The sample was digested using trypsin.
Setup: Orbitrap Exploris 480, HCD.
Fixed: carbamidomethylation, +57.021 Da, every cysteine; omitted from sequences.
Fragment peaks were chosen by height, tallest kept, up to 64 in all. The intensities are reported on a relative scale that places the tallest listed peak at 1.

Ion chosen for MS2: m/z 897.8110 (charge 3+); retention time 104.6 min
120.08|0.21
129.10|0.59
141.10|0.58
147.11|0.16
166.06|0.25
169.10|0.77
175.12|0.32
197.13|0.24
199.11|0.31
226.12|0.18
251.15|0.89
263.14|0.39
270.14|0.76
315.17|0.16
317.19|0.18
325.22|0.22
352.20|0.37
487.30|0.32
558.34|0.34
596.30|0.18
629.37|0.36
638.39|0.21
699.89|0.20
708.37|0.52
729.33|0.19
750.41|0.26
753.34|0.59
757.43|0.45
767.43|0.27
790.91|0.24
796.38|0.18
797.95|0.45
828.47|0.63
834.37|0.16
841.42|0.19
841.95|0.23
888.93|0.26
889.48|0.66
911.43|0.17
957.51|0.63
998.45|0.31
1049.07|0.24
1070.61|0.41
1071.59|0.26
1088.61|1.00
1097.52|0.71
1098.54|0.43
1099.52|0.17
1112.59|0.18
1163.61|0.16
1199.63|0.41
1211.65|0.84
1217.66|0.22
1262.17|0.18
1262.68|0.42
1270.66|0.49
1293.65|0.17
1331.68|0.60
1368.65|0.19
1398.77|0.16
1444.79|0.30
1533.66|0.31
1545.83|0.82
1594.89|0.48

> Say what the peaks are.
175.12 → y1
317.19 → y3
487.30 → y5
558.34 → y6
629.37 → y7
757.43 → y8
828.47 → y9
957.51 → y10
1070.61 → y11
1199.63 → y12
1270.66 → y13
1398.77 → y14
699.89 → y14++
1594.89 → y16
797.95 → y16++
1112.59 → y23++
1211.65 → y25++
1262.17 → y26++
169.10 → b2
270.14 → b3
596.30 → b7
796.38 → b9
998.45 → b11
1097.52 → b12
1293.65 → b14
141.10 → a2
197.13 → internal-VP
199.11 → internal-PT
325.22 → internal-PVK
638.39 → internal-PVKAEL
1262.68 → y26++ 13C

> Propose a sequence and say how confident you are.
1) APTPTGAAEMAVPVKAELEAQAAGLAAR (0.99)